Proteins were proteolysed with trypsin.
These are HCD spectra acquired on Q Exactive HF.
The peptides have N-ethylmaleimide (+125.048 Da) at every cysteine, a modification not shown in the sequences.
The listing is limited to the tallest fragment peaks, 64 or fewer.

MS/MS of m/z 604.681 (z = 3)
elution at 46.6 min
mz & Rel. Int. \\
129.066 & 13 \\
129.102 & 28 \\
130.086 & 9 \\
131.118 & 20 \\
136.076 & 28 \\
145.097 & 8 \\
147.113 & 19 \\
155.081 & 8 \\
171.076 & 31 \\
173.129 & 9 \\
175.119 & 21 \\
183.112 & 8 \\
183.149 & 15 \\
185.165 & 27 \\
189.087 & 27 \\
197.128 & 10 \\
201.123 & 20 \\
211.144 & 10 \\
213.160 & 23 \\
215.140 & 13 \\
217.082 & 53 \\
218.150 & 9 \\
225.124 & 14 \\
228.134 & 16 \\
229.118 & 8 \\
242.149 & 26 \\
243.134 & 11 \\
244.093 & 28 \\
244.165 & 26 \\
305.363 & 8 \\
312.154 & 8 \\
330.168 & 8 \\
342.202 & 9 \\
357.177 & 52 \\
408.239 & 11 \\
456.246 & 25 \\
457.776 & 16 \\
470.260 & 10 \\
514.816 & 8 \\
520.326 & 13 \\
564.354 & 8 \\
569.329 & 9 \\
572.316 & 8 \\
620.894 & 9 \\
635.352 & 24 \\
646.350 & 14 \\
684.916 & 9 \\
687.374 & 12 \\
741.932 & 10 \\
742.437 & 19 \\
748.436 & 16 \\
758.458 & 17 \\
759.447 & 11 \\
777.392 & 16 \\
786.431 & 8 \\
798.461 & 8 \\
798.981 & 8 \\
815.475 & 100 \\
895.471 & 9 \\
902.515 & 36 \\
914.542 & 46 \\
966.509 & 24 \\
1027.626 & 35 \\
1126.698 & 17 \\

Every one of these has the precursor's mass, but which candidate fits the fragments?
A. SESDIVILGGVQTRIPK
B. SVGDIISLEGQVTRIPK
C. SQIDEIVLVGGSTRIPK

Pick C, SQIDEIVLVGGSTRIPK.

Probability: 0.99
Fragment annotation: 147.113 -> y1, 244.165 -> y2, 758.458 -> y7, 815.475 -> y8, 408.239 -> y8²⁺, 914.542 -> y9, 457.776 -> y9²⁺, 1027.626 -> y10, 1126.698 -> y11, 684.916 -> y13²⁺, 742.437 -> y14²⁺, 798.981 -> y15²⁺, 129.102 -> y1-H2O, 130.086 -> y1-NH3, 798.461 -> y8-NH3, 312.154 -> b3-NH3, 342.202 -> int EIV, 357.177 -> int QID